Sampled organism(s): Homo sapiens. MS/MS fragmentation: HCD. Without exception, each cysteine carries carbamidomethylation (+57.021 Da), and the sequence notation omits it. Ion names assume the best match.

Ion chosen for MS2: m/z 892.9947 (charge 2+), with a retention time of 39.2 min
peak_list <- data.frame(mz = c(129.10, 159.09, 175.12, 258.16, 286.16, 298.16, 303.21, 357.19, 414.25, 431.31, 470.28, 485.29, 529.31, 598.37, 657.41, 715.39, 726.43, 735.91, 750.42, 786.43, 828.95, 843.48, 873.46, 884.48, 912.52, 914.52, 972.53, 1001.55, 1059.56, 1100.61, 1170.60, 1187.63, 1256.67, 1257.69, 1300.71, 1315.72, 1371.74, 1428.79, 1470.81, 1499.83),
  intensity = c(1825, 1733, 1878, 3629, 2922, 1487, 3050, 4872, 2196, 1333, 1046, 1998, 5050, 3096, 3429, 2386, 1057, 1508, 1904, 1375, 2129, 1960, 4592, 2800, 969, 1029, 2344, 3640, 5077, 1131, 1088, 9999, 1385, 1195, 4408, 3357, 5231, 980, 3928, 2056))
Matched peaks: 175.12 = y1+ +R | 303.21 = y2+ +K | 529.31 = y4+ +PE | 715.39 = y5+ +W | 786.43 = y6+ +A | 873.46 = y7+ +S | 972.53 = y8+ +V | 1059.56 = y9+ +S | 1187.63 = y10+ +Q | 1300.71 = y11+ +I | 1371.74 = y12+ +A | 1470.81 = y13+ +V | 735.91 = y13++ | 828.95 = y14++ +W | 414.25 = b3+ +KWV | 485.29 = b4+ +A | 598.37 = b5+ +I | 726.43 = b6+ +Q | 912.52 = b8+ +SV | 1256.67 = b11+ +SAW | 1170.60 = y10-NH3+ | 298.16 = b2-NH3+ | 884.48 = precursor-NH3++ | 258.16 = internal WV-CO | 286.16 = internal WV | 357.19 = internal WVA | 470.28 = internal WVAI | 159.09 = imm. W
Ranked matches:
#1 KWVAIQSVSAWPEKR [99%]
From protein: Cytosolic non-specific dipeptidase (CNDP2, Q96KP4)
Residues: 24-38
Species: Homo sapiens
Neutral mass: 1783.975 Da
Order not shown by the fragments: P12-E13